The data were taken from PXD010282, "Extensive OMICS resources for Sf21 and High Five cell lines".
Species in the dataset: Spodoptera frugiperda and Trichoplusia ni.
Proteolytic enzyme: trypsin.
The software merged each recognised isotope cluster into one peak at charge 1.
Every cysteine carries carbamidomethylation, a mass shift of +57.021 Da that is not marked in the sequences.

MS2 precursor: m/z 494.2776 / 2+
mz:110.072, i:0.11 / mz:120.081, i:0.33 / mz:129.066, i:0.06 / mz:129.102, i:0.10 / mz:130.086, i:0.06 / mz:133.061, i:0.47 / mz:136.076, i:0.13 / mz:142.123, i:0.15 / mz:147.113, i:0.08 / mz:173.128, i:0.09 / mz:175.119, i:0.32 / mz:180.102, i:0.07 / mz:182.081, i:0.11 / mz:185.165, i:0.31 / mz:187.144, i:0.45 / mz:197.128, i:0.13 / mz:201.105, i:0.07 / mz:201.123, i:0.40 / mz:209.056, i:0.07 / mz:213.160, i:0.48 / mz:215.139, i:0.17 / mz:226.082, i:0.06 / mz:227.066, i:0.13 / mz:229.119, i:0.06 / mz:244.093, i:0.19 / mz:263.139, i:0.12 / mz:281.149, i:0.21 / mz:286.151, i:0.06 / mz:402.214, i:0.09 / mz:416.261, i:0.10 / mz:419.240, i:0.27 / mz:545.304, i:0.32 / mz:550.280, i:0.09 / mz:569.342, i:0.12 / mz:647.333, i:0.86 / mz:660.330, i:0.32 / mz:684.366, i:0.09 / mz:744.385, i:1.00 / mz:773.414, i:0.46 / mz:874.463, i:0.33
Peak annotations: y1 175.12, a2 187.14, b2-H2O 197.13, b2 215.14, y2-NH3 286.15, y3 416.26, y4 545.30, y5 660.33, y6 773.41, y7 874.46
Top hit: ITLDELQR
Posterior probability: 99%
Chemical formula: C42H74N12O15
Explained intensity: 29%
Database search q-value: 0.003
Residues the ladder does not order: L6-Q7